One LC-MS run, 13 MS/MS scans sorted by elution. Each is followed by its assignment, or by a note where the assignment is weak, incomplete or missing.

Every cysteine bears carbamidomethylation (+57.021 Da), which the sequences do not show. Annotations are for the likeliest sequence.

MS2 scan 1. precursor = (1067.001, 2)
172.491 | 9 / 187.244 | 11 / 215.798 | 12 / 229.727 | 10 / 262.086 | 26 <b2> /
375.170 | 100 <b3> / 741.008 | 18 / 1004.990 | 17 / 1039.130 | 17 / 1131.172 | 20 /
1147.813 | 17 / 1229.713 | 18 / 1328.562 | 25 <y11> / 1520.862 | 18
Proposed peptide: M[+15.9949]NILFGISDTQECYNAIK [toss-up]

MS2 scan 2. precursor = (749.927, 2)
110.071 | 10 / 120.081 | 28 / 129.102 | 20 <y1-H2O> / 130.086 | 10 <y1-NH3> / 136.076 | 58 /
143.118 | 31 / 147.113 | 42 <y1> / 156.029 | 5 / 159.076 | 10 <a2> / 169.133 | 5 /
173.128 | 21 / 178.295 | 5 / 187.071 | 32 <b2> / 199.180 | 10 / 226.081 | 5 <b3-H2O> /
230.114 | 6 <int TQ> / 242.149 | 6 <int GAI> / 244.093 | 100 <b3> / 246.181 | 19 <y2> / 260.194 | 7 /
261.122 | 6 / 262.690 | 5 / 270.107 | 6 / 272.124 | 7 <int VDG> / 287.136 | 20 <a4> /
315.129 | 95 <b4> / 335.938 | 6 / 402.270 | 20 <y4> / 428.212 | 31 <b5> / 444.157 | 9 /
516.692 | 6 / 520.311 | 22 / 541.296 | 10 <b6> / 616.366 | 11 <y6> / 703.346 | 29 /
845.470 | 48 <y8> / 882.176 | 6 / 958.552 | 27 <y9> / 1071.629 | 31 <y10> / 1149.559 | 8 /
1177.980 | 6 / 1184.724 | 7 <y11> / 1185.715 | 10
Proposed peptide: DAGAILITQVDGVVK [near certain]
Formula: C66H115N17O22
Bonds covered: 10 of 14
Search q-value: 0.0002
Residues whose order the peaks leave open: D1-A2, T8-Q9, V10-D11, G12-V13

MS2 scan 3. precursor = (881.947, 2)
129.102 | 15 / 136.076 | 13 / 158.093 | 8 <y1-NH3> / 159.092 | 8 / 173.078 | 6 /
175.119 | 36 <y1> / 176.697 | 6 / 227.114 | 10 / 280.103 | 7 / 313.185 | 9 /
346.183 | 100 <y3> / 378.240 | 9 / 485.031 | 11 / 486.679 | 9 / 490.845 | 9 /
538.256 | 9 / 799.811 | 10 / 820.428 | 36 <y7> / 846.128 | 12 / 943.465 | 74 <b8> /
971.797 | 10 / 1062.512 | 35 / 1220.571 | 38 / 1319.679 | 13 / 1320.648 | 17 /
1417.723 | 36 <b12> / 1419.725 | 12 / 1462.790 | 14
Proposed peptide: RMLQEAVDVLFDNGR [toss-up]

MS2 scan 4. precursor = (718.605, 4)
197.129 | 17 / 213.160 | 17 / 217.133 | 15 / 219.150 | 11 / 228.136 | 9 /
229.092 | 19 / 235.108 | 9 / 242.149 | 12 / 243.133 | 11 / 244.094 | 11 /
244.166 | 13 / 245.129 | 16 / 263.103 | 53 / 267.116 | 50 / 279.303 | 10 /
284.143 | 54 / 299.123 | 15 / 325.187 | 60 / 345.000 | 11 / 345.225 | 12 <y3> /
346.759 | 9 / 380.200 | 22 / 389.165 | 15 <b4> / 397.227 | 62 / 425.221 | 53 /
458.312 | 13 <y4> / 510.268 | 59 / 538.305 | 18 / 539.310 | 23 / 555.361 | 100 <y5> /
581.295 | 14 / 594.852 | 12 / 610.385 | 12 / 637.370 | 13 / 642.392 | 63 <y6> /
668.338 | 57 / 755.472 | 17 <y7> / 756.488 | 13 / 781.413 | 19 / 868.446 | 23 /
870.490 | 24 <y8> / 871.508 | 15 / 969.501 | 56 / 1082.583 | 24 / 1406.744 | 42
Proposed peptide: SVSDVGEFCQTHANLENLDLSPLVAR [very likely]
Formula: C122H195N35O43S
Bonds covered: 7 of 25
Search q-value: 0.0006
Residues whose order the peaks leave open: S1-D4, V5-L18, V24-R26

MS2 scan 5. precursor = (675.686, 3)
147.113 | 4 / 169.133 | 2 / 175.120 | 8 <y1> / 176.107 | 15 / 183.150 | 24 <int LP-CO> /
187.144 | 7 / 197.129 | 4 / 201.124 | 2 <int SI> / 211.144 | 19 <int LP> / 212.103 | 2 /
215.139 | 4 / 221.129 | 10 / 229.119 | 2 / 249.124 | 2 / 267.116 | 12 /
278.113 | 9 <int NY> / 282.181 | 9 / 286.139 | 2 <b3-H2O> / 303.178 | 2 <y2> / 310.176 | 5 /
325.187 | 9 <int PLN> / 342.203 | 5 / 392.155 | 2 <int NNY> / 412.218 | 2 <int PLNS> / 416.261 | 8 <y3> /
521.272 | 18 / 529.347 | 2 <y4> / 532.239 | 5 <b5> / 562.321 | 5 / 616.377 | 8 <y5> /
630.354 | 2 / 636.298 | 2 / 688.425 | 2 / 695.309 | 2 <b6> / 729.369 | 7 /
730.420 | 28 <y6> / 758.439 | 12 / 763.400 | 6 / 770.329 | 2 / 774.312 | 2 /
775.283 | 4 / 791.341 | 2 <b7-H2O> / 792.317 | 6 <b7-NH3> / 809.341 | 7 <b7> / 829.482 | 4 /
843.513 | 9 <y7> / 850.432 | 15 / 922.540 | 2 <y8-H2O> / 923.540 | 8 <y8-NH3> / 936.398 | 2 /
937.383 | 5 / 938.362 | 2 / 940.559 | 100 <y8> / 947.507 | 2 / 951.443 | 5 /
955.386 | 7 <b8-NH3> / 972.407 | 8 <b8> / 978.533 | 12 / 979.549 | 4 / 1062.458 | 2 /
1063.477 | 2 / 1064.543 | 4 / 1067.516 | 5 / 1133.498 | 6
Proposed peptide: TTTNNYNYLPLNSILQR [near certain]
Formula: C89H141N25O29
Bonds covered: 12 of 16
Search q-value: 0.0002
Residues whose order the peaks leave open: T1-N5

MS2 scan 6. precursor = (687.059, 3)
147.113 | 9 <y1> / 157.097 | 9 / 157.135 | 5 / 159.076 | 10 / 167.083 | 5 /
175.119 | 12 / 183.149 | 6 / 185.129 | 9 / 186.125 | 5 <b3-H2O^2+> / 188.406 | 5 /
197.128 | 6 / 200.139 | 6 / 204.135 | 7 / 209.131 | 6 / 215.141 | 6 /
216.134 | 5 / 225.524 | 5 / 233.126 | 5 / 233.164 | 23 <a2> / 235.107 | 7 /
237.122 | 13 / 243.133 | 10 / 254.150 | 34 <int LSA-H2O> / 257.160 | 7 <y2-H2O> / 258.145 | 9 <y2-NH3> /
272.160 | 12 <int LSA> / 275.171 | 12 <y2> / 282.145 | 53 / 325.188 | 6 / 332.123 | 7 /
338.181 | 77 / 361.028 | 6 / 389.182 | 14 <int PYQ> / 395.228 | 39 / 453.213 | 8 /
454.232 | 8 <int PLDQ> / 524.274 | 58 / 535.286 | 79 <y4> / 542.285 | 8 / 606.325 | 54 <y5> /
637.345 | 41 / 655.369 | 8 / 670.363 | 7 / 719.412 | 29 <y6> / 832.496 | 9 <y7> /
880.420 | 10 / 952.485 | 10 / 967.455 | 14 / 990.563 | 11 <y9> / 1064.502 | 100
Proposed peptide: FLKPLDQNLSAIIAPYQK [very likely]
Formula: C97H155N23O26
Bonds covered: 7 of 17
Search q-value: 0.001
Residues whose order the peaks leave open: F1-L9, S10-A11, P15-Y16

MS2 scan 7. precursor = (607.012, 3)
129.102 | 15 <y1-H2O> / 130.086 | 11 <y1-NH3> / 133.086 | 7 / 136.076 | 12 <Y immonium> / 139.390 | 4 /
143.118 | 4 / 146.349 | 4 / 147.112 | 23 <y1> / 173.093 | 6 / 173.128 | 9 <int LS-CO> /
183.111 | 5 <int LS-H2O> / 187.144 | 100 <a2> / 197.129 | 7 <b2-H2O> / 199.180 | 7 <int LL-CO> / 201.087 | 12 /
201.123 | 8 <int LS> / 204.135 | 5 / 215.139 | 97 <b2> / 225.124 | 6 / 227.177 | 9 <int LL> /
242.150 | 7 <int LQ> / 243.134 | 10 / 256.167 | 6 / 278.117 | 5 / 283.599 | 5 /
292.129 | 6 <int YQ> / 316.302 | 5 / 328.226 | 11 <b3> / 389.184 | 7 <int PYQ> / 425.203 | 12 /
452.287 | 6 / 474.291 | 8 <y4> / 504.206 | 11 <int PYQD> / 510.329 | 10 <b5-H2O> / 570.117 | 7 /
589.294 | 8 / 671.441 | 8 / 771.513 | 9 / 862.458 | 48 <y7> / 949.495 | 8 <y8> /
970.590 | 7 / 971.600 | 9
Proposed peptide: TLLLSLQTSPYQDIVK [very likely]
Formula: C83H139N19O26
Bonds covered: 6 of 15
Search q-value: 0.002
Residues whose order the peaks leave open: T1-L2, L4-T8, P10-Q12, D13-V15

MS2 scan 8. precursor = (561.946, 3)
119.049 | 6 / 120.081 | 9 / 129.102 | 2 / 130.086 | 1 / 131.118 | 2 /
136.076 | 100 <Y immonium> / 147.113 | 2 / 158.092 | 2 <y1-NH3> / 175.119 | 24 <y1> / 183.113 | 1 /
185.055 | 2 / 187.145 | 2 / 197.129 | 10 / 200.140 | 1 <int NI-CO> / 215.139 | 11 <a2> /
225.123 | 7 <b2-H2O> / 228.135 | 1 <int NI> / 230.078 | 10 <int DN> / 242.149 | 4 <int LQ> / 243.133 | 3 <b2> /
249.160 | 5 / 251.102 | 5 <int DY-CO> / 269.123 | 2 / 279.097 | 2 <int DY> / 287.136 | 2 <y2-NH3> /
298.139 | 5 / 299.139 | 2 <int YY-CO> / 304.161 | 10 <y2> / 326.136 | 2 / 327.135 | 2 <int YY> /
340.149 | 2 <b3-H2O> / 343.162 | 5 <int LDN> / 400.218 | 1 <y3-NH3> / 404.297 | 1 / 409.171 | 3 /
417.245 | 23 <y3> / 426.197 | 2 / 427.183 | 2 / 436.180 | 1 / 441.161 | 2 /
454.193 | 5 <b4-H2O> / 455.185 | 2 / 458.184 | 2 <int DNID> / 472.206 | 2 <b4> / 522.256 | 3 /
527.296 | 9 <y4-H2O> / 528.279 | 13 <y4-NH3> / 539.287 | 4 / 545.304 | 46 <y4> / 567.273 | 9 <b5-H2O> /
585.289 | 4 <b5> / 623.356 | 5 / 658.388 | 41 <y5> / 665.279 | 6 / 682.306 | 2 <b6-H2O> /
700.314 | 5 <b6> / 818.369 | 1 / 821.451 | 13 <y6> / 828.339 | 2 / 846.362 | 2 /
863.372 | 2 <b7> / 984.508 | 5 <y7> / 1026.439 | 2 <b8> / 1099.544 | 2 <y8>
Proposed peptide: ELDNIDYYLQLER [near certain]
Formula: C75H114N18O26
Bonds covered: 10 of 12
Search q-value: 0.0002
Residues whose order the peaks leave open: E1-L2, D3-N4

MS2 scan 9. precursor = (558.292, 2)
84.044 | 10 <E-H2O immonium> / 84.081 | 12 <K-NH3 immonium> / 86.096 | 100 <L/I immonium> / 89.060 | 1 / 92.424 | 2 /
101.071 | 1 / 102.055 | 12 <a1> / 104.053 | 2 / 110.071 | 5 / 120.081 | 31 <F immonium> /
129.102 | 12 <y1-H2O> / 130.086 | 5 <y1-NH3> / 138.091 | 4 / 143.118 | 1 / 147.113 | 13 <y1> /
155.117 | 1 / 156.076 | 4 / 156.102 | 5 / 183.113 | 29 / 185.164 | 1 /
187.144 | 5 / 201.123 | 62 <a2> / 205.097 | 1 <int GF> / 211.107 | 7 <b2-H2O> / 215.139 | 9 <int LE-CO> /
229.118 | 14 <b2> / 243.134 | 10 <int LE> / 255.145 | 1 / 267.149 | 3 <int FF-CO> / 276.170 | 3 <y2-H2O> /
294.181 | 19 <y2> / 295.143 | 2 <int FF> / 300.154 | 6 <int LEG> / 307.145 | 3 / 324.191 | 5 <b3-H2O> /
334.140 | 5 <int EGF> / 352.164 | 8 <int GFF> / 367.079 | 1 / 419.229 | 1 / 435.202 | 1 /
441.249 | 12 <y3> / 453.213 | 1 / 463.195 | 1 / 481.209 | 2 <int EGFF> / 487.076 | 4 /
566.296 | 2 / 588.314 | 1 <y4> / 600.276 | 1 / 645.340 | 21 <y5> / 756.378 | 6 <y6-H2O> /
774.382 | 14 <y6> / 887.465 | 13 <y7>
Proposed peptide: EVLEGFFFK [near certain]
Formula: C56H78N10O14
Bonds covered: 7 of 8
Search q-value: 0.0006
Taxon: Helicobacter pylori
Residues whose order the peaks leave open: E1-V2

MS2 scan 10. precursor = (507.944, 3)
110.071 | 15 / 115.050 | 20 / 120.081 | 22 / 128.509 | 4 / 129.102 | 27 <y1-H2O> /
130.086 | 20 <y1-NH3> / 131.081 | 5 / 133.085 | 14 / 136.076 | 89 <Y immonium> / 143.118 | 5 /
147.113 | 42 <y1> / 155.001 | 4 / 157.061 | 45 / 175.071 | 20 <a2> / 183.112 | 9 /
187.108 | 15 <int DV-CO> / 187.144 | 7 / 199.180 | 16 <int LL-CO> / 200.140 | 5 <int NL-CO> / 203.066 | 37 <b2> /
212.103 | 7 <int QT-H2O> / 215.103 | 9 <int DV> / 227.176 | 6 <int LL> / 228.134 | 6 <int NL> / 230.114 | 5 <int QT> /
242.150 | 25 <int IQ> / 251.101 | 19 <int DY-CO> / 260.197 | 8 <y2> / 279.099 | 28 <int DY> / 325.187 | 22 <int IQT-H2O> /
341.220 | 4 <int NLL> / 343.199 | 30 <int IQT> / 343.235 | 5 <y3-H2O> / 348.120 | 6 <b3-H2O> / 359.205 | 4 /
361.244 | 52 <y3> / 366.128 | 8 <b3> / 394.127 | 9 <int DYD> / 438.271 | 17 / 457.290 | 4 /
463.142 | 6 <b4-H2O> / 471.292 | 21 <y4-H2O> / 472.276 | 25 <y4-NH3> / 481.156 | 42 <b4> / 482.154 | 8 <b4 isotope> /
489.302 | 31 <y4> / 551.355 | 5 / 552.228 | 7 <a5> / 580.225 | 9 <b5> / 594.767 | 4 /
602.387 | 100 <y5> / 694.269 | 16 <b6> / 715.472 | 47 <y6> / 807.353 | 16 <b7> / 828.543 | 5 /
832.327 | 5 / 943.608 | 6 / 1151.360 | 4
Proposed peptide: SDYDVNLLIQTIK [near certain]
Formula: C68H112N16O23
Bonds covered: 11 of 12
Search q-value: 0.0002
Residues whose order the peaks leave open: S1-D2

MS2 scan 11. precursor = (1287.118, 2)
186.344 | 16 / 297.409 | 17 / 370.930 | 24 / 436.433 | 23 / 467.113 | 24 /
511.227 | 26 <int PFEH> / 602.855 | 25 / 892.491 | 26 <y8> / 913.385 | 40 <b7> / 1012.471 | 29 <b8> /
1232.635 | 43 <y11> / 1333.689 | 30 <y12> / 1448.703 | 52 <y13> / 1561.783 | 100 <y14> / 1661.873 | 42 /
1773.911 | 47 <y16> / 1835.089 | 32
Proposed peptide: CEPFEHLVIDTPQDFSGAIIER [very likely]
Formula: C114H173N29O37S
Bonds covered: 7 of 21
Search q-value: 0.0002
Taxon: Helicobacter pylori
Residues whose order the peaks leave open: C1-H6, P12-D14, F15-R22

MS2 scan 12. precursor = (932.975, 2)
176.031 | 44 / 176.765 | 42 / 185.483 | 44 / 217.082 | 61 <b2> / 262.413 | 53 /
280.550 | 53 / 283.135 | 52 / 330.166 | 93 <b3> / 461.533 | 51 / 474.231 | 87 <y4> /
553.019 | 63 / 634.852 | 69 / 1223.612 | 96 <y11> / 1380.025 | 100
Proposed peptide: TDLAIQGDGFFIISPDR [very likely]
Formula: C84H129N21O27
Bonds covered: 4 of 16
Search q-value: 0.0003
Taxon: Helicobacter pylori
Residues whose order the peaks leave open: T1-D2, A4-Q6, G7-I13, S14-R17

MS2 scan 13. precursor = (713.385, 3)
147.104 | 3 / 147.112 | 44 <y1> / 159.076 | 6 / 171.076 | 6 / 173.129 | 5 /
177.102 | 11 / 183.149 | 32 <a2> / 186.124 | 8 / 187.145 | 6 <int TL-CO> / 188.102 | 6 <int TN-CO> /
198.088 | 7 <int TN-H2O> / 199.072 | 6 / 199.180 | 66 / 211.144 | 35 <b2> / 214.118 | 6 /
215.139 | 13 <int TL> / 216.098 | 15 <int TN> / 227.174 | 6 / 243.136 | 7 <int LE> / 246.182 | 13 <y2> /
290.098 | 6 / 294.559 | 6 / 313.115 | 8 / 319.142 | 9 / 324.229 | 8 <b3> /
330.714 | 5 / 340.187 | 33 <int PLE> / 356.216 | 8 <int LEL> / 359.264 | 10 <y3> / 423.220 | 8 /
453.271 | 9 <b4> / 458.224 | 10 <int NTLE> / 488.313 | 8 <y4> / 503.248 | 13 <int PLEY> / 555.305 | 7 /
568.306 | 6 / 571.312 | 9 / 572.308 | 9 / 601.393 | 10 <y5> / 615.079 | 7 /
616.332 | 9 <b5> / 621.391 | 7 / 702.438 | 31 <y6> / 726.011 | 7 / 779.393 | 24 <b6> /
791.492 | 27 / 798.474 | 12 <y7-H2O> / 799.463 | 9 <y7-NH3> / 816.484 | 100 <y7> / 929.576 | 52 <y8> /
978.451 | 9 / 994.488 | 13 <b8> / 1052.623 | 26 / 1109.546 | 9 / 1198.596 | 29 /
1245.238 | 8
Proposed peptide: LPLEYYTNNTLNTLELVK [toss-up] / LPLEYYTNNTINTLELVK [toss-up]
Leucine and isoleucine cannot be told apart here.

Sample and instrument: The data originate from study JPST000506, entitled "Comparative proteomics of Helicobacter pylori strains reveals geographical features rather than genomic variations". Experimental condition: organism: Helicobacter pylori. Digest: trypsin.